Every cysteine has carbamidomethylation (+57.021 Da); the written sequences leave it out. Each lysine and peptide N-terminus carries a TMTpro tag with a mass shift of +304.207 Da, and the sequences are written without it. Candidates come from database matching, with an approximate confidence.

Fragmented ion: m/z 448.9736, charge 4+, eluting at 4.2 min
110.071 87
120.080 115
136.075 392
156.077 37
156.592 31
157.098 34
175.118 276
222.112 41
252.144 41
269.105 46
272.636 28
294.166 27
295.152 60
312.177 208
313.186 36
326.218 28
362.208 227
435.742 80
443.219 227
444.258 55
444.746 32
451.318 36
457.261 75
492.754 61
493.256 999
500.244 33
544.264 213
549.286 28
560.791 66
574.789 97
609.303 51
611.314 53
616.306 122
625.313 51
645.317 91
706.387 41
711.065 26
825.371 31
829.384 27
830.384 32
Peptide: RFDFDYTTMHR, 99%
Modified residues: only the fixed ones
Chemical formula: C74[13C]7H118N20[15N]2O22S
Calculated mass: 1791.8687 Da
Matched intensity: 82%
Bond coverage: 8 of 10
Protein: Ubiquitin carboxyl-terminal hydrolase 47 (USP47, Q96K76)
Species: Homo sapiens
Fragment matches: 175.118 [y1], 312.177 [y2], 156.592 [y2^2+], 443.219 [y3], 222.112 [y3^2+], 544.264 [y4], 272.636 [y4^2+], 645.317 [y5], 362.208 [b3^2+], 435.742 [b4^2+], 493.256 [b5^2+], 574.789 [b6^2+], 625.313 [b7^2+], 294.166 [y2-H2O], 295.152 [y2-NH3], 706.387 [b3-NH3], 616.306 [b7-H2O^2+], 269.105 [internal MH], 110.071 [imm. H], 120.080 [imm. F], 136.075 [imm. Y]

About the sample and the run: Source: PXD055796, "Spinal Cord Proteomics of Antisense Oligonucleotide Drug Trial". This one is from Homo sapiens. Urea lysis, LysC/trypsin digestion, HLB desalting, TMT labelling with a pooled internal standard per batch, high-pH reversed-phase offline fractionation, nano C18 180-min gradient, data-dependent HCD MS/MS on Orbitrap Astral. Sample conditions: run type: fraction series; material: spinal cord tissue; extract: high-pH reversed-phase peptide fraction; fraction: 87. The sample was digested using trypsin. Data were collected with HCD fragmentation on Orbitrap Astral.